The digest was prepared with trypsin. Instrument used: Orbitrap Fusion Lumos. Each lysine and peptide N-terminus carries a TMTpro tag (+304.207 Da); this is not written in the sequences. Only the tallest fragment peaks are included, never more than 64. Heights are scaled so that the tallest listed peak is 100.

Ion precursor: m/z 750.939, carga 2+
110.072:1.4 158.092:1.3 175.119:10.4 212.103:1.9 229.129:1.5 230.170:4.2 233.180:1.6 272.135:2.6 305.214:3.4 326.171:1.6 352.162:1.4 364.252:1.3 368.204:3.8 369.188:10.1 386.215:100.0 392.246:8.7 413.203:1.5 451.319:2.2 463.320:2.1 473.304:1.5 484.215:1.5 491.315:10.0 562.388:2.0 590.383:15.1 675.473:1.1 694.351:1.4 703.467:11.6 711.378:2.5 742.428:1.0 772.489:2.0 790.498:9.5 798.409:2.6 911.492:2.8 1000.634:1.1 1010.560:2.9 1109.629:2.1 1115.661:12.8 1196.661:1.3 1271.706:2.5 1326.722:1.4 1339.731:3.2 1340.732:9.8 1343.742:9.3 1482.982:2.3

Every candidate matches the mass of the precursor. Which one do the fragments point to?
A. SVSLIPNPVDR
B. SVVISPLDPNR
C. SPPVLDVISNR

B. Matched b and y ions per candidate: 5 for A, 14 for B and 3 for C.

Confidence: 99%
Ion assignments: 158.092 (y1-NH3+), 175.119 (y1+), 212.103 (internal PN), 272.135 (y2-NH3+), 305.214 (whole tag), 326.171 (internal PLD), 364.252 (a1+), 368.204 (y3-H2O+), 369.188 (y3-NH3+), 386.215 (y3+), 392.246 (b1+), 413.203 (internal SPLD), 463.320 (a2+), 473.304 (b2-H2O+), 484.215 (y4-NH3+), 491.315 (b2+), 562.388 (a3+), 590.383 (b3+), 675.473 (a4+), 694.351 (y6-NH3+), 703.467 (b4+), 711.378 (y6+), 742.428 (precursor-NH3++), 772.489 (b5-H2O+), 790.498 (b5+), 798.409 (y7+), 911.492 (y8+), 1000.634 (b7+), 1010.560 (y9+), 1109.629 (y10+), 1115.661 (b8+)